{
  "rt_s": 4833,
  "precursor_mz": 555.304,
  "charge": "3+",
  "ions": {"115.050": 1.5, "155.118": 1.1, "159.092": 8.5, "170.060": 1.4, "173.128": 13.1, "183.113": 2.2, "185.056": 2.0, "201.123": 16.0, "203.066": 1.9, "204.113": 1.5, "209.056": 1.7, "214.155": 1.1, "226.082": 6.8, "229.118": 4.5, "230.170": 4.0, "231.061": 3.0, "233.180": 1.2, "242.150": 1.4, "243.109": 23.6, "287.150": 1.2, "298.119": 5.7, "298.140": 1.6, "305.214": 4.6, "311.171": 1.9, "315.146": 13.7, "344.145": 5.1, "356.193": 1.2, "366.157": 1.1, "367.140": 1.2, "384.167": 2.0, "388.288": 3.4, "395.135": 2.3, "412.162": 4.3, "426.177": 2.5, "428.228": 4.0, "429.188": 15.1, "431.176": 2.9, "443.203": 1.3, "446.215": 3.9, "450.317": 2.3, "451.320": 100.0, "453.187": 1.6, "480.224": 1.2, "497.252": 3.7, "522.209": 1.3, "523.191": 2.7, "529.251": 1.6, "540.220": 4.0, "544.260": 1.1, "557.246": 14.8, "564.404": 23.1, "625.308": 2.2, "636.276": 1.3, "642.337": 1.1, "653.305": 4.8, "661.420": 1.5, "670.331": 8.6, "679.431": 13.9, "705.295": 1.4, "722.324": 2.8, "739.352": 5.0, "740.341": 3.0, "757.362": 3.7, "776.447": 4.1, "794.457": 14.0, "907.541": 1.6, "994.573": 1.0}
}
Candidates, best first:
1) NQWQLSLDDLK[TMTpro] (0.99)
Monoisotopic mass: 1662.8902 Da | Share of listed intensity explained: 84% | Bonds covered: 9 of 10 | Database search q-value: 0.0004 | Protein: 2',3'-cyclic-nucleotide 3'-phosphodiesterase (Cnp, P13233) | Protein's organism: Rattus norvegicus | Measured neutral mass: 1662.890 Da | Order not fixed by the main ion series: N1-Q2
Peak identities: [(451.320, "y1"), (564.404, "y2"), (679.431, "y3"), (794.457, "y4"), (907.541, "y5"), (994.573, "y6"), (243.109, "b2"), (429.188, "b3"), (557.246, "b4"), (670.331, "b5"), (757.362, "b6"), (661.420, "y3-18"), (776.447, "y4-18"), (226.082, "b2-17"), (412.162, "b3-17"), (540.220, "b4-17"), (653.305, "b5-17"), (739.352, "b6-18"), (740.341, "b6-17"), (529.251, "a4"), (642.337, "a5"), (173.128, "int LS-28"), (183.113, "int LS-18"), (201.123, "int LS"), (203.066, "int DD-28"), (214.155, "int QL-28"), (229.118, "int LD"), (231.061, "int DD"), (242.150, "int QL"), (287.150, "int QW-28"), (315.146, "int QW"), (344.145, "int LDD"), (428.228, "int WQL"), (431.176, "int SLDD"), (443.203, "int QWQ"), (159.092, "imm(W)"), (305.214, "cleaved tag")]

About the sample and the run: Species sampled: Rattus norvegicus. Conditions of this sample: material: hippocampus; time: young adult (8 weeks old at start); tmt mix: ethanol gavage and water gavage rats; fraction: 21. Digestion: trypsin. The data come from Q Exactive HF.